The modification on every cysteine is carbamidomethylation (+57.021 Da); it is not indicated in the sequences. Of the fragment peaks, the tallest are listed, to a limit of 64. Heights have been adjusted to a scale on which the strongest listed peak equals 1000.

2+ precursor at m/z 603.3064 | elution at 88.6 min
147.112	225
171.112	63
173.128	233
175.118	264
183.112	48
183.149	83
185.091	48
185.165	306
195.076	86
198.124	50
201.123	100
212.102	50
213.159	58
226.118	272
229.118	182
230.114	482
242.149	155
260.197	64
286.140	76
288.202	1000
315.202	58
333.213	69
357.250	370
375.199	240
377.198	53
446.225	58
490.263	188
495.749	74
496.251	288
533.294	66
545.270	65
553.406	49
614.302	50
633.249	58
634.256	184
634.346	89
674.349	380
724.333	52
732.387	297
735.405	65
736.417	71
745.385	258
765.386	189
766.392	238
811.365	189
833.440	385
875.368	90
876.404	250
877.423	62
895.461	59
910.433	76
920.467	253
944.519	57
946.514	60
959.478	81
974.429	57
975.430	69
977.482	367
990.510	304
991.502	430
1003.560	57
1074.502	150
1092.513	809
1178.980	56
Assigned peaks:
y1: 175.12
a2: 201.12
b2: 229.12
b3: 286.14
y2: 288.20
y4: 490.26
y6: 732.39
y7: 833.44
y8: 920.47
y9-H2O: 959.48
y9: 977.48
y10-H2O: 1074.50
y10: 1092.51
Proposed peptide: LN[+0.9840]GSTEISDLR
Probability: 50%
Competing matches: IN[+0.9840]GSTEISDLR - 50%
The sequence fits with Ile and with Leu.
Neutral mass: 1204.598 Da

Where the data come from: Conditions of this sample: organism: Bdellovibrio bacteriovorus; material: cells; extract: whole cell extract; method: Q Exactive, HCD, 120 min gradient. enzyme=trypsin. The fragments were produced by HCD.